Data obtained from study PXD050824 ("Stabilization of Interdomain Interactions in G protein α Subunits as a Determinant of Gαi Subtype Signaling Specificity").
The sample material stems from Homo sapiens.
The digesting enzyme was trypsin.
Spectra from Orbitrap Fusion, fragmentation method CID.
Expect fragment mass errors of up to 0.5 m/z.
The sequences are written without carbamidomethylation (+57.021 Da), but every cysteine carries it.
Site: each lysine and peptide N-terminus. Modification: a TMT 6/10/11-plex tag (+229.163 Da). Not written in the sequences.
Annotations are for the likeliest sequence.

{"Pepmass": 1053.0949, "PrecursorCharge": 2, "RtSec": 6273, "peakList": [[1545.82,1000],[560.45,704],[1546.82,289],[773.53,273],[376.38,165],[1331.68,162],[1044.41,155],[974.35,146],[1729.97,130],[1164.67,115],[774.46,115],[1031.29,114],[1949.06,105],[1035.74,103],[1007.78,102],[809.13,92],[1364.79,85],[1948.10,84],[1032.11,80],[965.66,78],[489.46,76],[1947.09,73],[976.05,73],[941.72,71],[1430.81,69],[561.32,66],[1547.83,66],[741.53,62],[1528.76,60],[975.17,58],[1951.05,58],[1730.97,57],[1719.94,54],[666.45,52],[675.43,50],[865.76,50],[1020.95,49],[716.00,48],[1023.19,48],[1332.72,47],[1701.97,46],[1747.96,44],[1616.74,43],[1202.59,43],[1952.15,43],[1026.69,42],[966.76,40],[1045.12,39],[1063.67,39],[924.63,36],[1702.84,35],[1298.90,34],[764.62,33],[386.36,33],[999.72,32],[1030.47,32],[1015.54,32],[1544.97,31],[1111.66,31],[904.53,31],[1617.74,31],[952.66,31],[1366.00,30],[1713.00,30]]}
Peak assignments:
  376.38 y1
  386.36 b1
  489.46 y2
  560.45 y3
  561.32 y3 isotope
  666.45 b9++
  675.43 y4
  741.53 b4
  773.53 b11++
  809.13 b12++
  924.63 b6-NH3
  941.72 b6
  1044.41 precursor-H2O++
  1063.67 y7
  1164.67 y8
  1202.59 b8
  1331.68 b9
  1332.72 b9 isotope
  1364.79 y10
  1430.81 b10
  1528.76 b11-NH3
  1545.82 b11
  1546.82 b11 isotope
  1616.74 b12
  1617.74 b12 isotope
  1713.00 b13-NH3
  1719.94 y13
  1729.97 b13
  1730.97 b13 isotope
Potential peptides:
1. RQVQSLTCEVDALK: firm
Cleavages seen: 10 of 13 | Protein match: Vimentin (VIM, P08670) | Position in protein: 321-334 | Protein's organism: Homo sapiens | Neutral mass: 2104.175 Da